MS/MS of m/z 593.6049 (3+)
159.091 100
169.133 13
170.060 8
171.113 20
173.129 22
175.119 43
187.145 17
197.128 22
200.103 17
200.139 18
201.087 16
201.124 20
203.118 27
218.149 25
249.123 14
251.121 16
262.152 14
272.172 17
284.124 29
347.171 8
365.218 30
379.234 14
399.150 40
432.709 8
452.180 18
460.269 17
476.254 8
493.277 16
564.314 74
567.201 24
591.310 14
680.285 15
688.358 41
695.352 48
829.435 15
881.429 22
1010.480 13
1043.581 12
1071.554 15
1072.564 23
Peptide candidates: {"EGPGEDLAEWMAQFAK": "secure, 99%"}
PTMs: none
Calculated monoisotopic mass: 1777.7981 Da
Precursor mass error: -3.0 ppm
Matched intensity: 59%
Bond coverage: 8 of 15
Precursor neutral mass: 1777.793 Da
Order taken from the database: E1-P3, G4-A8, A15-K16
Fragment matches:
m/z 159.091: Imm-W
m/z 200.103: int. AQ
m/z 200.139: y2-H2O
m/z 201.087: int. AE
m/z 201.124: y2-NH3
m/z 218.149: y2
m/z 284.124: b3
m/z 347.171: int. AQF
m/z 365.218: y3
m/z 399.150: int. PGED
m/z 432.709: y7-NH3²⁺
m/z 452.180: b5-H2O
m/z 476.254: y4-NH3
m/z 493.277: y4
m/z 564.314: y5
m/z 567.201: b6-H2O
m/z 680.285: b7-H2O
m/z 695.352: y6
m/z 881.429: y7
m/z 1010.480: y8

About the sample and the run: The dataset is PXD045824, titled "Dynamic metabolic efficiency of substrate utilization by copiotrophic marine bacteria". The study covers Alteromonas macleodii and Ruegeria pomeroyi DSS-3. Sample details: strain: DSS-3; material: cells; medium: glucose + acetate. Peptides were generated by digestion with trypsin. The peptides were measured on Orbitrap Fusion.